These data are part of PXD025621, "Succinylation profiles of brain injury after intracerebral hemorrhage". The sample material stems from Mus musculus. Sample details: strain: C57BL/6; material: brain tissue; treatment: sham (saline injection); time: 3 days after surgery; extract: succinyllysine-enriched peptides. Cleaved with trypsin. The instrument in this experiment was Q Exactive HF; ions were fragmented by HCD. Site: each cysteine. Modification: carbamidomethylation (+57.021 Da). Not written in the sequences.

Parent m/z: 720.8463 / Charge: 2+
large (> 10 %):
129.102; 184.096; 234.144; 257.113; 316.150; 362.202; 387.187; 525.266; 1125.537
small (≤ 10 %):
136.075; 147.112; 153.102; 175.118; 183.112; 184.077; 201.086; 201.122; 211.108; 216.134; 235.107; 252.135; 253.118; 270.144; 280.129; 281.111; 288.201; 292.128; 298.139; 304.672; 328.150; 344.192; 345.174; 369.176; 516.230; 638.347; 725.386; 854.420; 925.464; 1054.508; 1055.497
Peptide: SK(+100.02)AEAESLYQSK, 0.99
Chemical formula: C61H97N15O25
Calculated mass: 1439.6780 Da
Precursor mass error: +0.0 ppm
Explained intensity: 56%
Bonds covered: 10 of 11
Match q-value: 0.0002
Species: Homo sapiens
Precursor neutral mass: 1439.678 Da
Residues whose order the peaks leave open: S1-K2
Fragment assignments:
129.102 → y1-H2O
136.075 → immonium Y
147.112 → y1
183.112 → int(SL-H2O)
201.086 → int(AE)
201.122 → int(SL)
216.134 → y2-H2O
234.144 → y2
292.128 → int(YQ)
298.139 → b2-H2O
316.150 → b2
344.192 → y3-H2O
345.174 → y3-NH3
362.202 → y3
369.176 → b3-H2O
387.187 → b3
516.230 → b4
525.266 → y4
638.347 → y5
725.386 → y6
854.420 → y7
925.464 → y8
1054.508 → y9
1125.537 → y10